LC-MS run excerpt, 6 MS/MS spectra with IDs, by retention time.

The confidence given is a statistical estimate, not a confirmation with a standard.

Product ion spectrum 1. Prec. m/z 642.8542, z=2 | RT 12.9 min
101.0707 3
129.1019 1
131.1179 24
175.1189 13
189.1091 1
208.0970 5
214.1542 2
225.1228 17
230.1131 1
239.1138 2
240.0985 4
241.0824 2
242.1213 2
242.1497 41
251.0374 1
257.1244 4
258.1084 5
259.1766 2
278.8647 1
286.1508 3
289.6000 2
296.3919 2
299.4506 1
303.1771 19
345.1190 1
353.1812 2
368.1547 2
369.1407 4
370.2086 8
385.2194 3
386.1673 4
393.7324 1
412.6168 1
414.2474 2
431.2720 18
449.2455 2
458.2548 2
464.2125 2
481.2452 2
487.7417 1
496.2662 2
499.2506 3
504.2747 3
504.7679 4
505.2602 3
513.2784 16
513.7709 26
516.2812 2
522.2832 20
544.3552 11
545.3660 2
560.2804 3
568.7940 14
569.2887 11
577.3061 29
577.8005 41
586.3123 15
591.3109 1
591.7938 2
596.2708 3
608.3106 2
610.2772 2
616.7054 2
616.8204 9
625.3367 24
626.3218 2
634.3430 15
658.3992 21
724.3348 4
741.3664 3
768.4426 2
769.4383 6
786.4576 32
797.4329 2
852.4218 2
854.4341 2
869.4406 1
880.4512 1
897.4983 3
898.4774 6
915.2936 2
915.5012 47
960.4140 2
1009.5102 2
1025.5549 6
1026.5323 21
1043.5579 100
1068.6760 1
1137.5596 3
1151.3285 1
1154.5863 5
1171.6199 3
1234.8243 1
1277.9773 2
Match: LQQEQNLKQR
Certainty: 99%
Other candidates: -
Precursor error: -0.6 ppm
Share of listed intensity explained: 77%
Bond coverage: 9 of 9
Peak assignments:
101.0707	imm. Q
175.1189	y1
214.1542	a2
225.1228	b2-NH3
230.1131	int. QE-CO
240.0985	int. QE-H2O
242.1497	b2
257.1244	int. QQ
258.1084	int. QE
286.1508	y2-NH3
303.1771	y2
353.1812	b3-NH3
368.1547	int. QQE-H2O
370.2086	b3
385.2194	y6-NH3^2
386.1673	int. QQE
393.7324	y6^2
414.2474	y3-NH3
431.2720	y3
449.2455	y7-H2O^2
458.2548	y7^2
481.2452	b4-H2O
499.2506	b4
513.2784	y8-H2O^2
513.7709	y8-NH3^2
522.2832	y8^2
544.3552	y4
577.3061	y9-H2O^2
577.8005	y9-NH3^2
586.3123	y9^2
610.2772	b5-NH3
634.3430	parent-NH3^2
658.3992	y5
769.4383	y6-NH3
786.4576	y6
854.4341	b7
898.4774	y7-NH3
915.5012	y7
1025.5549	y8-H2O
1026.5323	y8-NH3
1043.5579	y8
1154.5863	y9-NH3
1171.6199	y9

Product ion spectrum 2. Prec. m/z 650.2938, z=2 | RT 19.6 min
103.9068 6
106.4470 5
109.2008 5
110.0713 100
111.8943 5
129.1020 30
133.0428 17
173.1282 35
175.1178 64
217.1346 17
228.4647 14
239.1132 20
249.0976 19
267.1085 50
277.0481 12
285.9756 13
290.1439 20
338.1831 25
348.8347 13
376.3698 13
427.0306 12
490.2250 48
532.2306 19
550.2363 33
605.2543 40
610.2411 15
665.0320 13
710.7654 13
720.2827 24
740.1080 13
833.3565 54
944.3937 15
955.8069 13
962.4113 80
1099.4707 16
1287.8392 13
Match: TVHELDDAEDR
Certainty: 99%
Other candidates: -
Precursor error: -0.6 ppm
Share of listed intensity explained: 71%
Bond coverage: 8 of 10
Peak assignments:
110.0713	imm. H
173.1282	a2
175.1178	y1
239.1132	int. HE-CO
249.0976	int. HE-H2O
267.1085	int. HE
290.1439	y2
338.1831	b3
490.2250	y4
550.2363	y9^2
605.2543	y5
720.2827	y6
833.3565	y7
944.3937	y8-H2O
962.4113	y8
1099.4707	y9

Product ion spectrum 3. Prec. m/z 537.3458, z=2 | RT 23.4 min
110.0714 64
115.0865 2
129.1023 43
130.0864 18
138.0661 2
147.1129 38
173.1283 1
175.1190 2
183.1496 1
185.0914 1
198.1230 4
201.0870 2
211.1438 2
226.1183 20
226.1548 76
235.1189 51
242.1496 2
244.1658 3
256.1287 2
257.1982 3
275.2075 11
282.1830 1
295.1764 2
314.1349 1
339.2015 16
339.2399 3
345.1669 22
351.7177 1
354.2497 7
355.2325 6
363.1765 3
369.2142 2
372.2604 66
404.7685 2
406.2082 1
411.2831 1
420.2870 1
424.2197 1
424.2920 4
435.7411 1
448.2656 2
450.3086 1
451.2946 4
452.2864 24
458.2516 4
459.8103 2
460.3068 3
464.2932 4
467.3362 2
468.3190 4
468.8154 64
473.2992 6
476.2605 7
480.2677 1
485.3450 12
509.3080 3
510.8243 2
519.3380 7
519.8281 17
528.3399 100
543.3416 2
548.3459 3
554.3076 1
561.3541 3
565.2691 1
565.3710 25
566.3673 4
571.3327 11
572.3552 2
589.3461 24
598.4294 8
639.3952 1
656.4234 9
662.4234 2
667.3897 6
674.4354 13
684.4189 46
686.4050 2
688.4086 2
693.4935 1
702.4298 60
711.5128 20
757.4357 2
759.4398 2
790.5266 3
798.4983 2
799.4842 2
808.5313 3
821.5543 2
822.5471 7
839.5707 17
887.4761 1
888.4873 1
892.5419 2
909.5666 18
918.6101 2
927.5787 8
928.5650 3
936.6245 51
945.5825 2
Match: HPQLLLPKK
Certainty: 99%
Other candidates: -
Precursor error: +1.3 ppm
Share of listed intensity explained: 88%
Bond coverage: 8 of 8
Peak assignments:
110.0714	imm. H
129.1023	y1-H2O
130.0864	y1-NH3
147.1129	y1
183.1496	int. LP-CO
198.1230	int. PQ-CO
211.1438	int. LP
226.1183	int. PQ
226.1548	int. PK
235.1189	b2
242.1496	int. QL
257.1982	y2-H2O
275.2075	y2
295.1764	b5^2
339.2015	int. PQL
339.2399	int. LPK
345.1669	b3-H2O
351.7177	b6^2
354.2497	y3-H2O
355.2325	y3-NH3
363.1765	b3
372.2604	y3
420.2870	y7^2
448.2656	a4
452.2864	int. PQLL
458.2516	b4-H2O
460.3068	y8-NH3^2
464.2932	b8^2
467.3362	y4-H2O
468.3190	y4-NH3
468.8154	y8^2
476.2605	b4
485.3450	y4
528.3399	parent-H2O^2
561.3541	a5
565.3710	int. PQLLL
571.3327	b5-H2O
589.3461	b5
598.4294	y5
662.4234	int. PQLLLP
674.4354	a6
684.4189	b6-H2O
702.4298	b6
711.5128	y6
799.4842	b7
822.5471	y7-NH3
839.5707	y7
909.5666	b8-H2O
927.5787	b8
936.6245	y8

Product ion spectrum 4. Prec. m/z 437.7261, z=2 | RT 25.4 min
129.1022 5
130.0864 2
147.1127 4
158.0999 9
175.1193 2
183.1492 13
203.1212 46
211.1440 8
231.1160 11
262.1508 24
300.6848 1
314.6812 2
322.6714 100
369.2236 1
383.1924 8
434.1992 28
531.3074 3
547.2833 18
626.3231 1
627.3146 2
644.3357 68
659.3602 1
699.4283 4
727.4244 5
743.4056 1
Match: MVPLGDSR
Certainty: 99%
Other candidates: -
Precursor error: -0.2 ppm
Share of listed intensity explained: 90%
Bond coverage: 6 of 7
Peak assignments:
175.1193	y1
183.1492	int. PL-CO
203.1212	a2
211.1440	int. PL
231.1160	b2
262.1508	y2
322.6714	y6^2
383.1924	int. PLGD
434.1992	y4
547.2833	y5
626.3231	y6-H2O
627.3146	y6-NH3
644.3357	y6
743.4056	y7

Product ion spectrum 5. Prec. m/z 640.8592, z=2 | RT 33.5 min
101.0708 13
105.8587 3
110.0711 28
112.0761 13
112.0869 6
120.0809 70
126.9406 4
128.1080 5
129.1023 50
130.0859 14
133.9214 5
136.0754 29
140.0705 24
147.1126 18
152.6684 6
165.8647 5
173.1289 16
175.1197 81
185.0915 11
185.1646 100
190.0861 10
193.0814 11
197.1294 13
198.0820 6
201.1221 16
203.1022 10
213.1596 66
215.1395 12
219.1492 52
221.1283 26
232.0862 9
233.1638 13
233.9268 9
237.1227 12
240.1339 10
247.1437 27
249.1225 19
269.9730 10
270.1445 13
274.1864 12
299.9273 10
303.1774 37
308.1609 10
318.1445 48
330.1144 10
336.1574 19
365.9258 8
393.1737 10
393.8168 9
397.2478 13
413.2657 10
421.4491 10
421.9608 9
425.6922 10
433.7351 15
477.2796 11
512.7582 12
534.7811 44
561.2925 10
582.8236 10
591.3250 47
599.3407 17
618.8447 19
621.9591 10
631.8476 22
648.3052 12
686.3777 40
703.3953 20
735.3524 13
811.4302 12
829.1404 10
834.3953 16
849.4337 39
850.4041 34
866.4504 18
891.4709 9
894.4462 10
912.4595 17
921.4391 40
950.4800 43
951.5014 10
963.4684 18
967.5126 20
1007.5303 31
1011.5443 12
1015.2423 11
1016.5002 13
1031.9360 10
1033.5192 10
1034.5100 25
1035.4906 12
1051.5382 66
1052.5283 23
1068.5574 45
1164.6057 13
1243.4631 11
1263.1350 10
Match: VLTTYSWRVR
Certainty: 99%
Other candidates: -
Precursor error: +0.1 ppm
Share of listed intensity explained: 43%
Bond coverage: 7 of 9
Peak assignments:
112.0869	imm. R-NH3
136.0754	imm. Y
175.1197	y1
185.0915	int. TT-H2O
185.1646	a2
197.1294	int. LT-H2O
203.1022	int. TT
213.1596	b2
215.1395	int. LT
274.1864	y2
397.2478	b4-H2O
413.2657	y3-NH3
433.7351	y6^2
534.7811	y8^2
591.3250	y9^2
599.3407	y4-NH3
631.8476	parent-H2O^2
686.3777	y5-NH3
703.3953	y5
849.4337	y6-NH3
866.4504	y6
950.4800	y7-NH3
967.5126	y7
1007.5303	b8
1051.5382	y8-NH3
1068.5574	y8
1164.6057	y9-NH3

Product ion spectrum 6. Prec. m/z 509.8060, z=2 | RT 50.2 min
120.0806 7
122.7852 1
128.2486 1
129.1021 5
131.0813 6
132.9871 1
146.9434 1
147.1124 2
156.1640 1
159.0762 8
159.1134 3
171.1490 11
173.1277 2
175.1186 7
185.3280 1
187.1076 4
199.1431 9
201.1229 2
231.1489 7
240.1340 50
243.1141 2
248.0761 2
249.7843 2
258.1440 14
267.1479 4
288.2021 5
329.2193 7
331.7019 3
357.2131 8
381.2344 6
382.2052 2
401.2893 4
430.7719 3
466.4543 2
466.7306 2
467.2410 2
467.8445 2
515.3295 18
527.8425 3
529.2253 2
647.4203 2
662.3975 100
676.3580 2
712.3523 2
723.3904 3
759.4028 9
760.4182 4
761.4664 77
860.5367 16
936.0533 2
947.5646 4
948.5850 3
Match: ASVVFNLLR
Certainty: 99%
Other candidates: -
Precursor error: +0.3 ppm
Share of listed intensity explained: 82%
Bond coverage: 8 of 8
Peak assignments:
120.0806	imm. F
131.0813	a2
159.0762	b2
159.1134	int. SV-CO
171.1490	int. VV-CO
175.1186	y1
187.1076	int. SV
199.1431	int. VV
240.1340	b3-H2O
258.1440	b3
288.2021	y2
329.2193	a4
331.7019	y5^2
357.2131	b4
381.2344	y6^2
401.2893	y3
430.7719	y7^2
515.3295	y4
662.3975	y5
761.4664	y6
860.5367	y7
947.5646	y8

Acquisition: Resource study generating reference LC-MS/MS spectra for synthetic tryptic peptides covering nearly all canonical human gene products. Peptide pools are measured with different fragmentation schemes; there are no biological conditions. The sample: run type: standard. For these spectra the fragmentation method was HCD. The peptides are synthetic standards.